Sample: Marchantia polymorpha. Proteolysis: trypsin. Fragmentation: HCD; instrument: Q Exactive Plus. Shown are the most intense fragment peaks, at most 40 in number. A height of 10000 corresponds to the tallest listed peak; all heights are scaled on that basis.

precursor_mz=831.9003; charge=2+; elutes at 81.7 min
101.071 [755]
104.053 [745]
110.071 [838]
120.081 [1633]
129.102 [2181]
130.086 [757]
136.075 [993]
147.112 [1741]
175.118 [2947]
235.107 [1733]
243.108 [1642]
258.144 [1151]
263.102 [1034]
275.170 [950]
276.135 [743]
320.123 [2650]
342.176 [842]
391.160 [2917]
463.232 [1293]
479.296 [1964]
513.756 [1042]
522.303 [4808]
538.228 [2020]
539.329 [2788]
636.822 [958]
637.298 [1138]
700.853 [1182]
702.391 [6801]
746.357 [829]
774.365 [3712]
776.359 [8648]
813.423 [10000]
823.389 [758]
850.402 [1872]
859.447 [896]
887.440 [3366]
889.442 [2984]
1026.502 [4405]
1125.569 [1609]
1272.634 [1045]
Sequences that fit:
1. DFGAFVHLPSEGMQK [99%]
Modifications: none
Elemental formula: C75H111N19O22S
Theoretical neutral mass: 1661.7872 Da
Precursor error: -0.7 ppm
Explained intensity: 57%
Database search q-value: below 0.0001
Assignments: y1 147.11, y2 275.17, y4 463.23, y7 776.36, y8 889.44, y9 1026.50, y9^2 513.76, y10 1125.57, y11 1272.63, y11^2 636.82, y13^2 700.85, b2 263.10, b3 320.12, b4 391.16, b5 538.23, b6 637.30, b8 887.44, y1-H2O 129.10, y1-NH3 130.09, y2-NH3 258.14, a2 235.11, a8 859.45, parent-NH3^2 823.39, int FGA 276.14, imm Q 101.07, imm M 104.05, imm H 110.07, imm F 120.08